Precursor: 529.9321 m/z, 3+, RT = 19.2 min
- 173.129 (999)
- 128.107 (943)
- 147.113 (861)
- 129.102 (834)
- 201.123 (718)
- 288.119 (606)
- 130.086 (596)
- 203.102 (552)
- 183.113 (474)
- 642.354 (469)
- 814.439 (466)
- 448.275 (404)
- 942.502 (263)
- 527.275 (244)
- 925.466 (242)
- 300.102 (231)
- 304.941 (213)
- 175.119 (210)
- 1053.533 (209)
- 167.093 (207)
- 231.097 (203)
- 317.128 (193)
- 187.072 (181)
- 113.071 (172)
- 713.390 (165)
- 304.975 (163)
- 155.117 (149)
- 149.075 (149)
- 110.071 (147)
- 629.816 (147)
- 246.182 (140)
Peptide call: VTEGMQQTAH[+57.0215]TTVK
Chance of being right: 0.90
Alternatives: none
Modified residues: carbamidomethylation on H10; Molecular formula: C65H110N20O24S; Monoisotopic mass: 1586.7723 Da; Explained intensity: 79%; Cleavages seen: 9 of 13; Taxon: Dreissena polymorpha; Observed mass: 1586.774 Da
What each peak is: 110.071 (Imm-H), 129.102 (y_1-H2O), 130.086 (y_1-NH3), 147.113 (y_1), 173.129 (a_2), 183.113 (b_2-H2O), 187.072 (internal-EG), 201.123 (b_2), 203.102 (internal-TT), 231.097 (internal-TE), 246.182 (y_2), 288.119 (internal-TEG), 317.128 (internal-GMQ), 448.275 (y_4), 527.275 (y_9-NH3 2+), 629.816 (y_11 2+), 642.354 (y_5), 713.390 (y_6), 814.439 (y_7), 925.466 (y_8-NH3), 942.502 (y_8), 1053.533 (y_9-NH3)

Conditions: Taxon: Dreissena polymorpha. Enzyme: trypsin. Analysis was carried out on Q Exactive HF.